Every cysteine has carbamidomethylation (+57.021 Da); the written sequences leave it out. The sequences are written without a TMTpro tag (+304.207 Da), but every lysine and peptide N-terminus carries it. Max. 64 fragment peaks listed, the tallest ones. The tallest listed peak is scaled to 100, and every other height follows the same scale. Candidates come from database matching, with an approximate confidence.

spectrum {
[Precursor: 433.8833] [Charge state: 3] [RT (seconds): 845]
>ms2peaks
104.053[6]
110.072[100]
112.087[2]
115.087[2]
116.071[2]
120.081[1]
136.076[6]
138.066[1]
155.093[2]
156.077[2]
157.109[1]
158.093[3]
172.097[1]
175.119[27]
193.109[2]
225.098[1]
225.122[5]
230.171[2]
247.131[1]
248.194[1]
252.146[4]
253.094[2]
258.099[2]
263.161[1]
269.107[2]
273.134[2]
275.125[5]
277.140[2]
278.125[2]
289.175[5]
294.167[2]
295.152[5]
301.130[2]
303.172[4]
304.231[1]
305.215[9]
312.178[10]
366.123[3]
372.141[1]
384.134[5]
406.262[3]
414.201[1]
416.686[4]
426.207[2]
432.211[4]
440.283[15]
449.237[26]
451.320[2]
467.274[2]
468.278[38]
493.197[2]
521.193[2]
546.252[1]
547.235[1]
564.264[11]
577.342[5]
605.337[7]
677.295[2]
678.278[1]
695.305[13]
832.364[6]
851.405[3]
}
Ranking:
1. YHMDHHR - 0.99
PTMs: only the fixed ones; Monoisotopic mass: 1298.6263 Da; Share of listed intensity explained: 87%; Backbone bonds with an ion: 6 of 6; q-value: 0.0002; Organism: Homo sapiens; Observed mass: 1298.628 Da; Order not shown by the fragments: none
Fragment assignments: y1 = 175.119, y2 = 312.178, y3 = 449.237, y3++ = 225.122, y4 = 564.264, y5 = 695.305, y6 = 832.364, y6++ = 416.686, y6+++ = 278.125, b1 = 468.278, b2 = 605.337, b2++ = 303.172, b4 = 851.405, b4++ = 426.207, y1-H2O = 157.109, y1-NH3 = 158.093, y2-NH3 = 295.152, y3-NH3 = 432.211, y4-H2O = 546.252, y4-NH3 = 547.235, y5-H2O = 677.295, y5-NH3 = 678.278, b2-H2O++ = 294.167, a1 = 440.283, a2 = 577.342, int DH-CO = 225.098, int HH-CO = 247.131, int DH = 253.094, int HM = 269.107, int HH = 275.125, int HMD = 384.134, int HMDH = 521.193, imm(M) = 104.053, imm(H) = 110.072, imm(R-NH3) = 112.087, imm(Y) = 136.076, intact tag = 305.215

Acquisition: Sample details: organism: Homo sapiens; influenza A virus; strain: A549; material: cells; fraction: F13. Proteins were proteolysed with trypsin. Ions fragmented via HCD.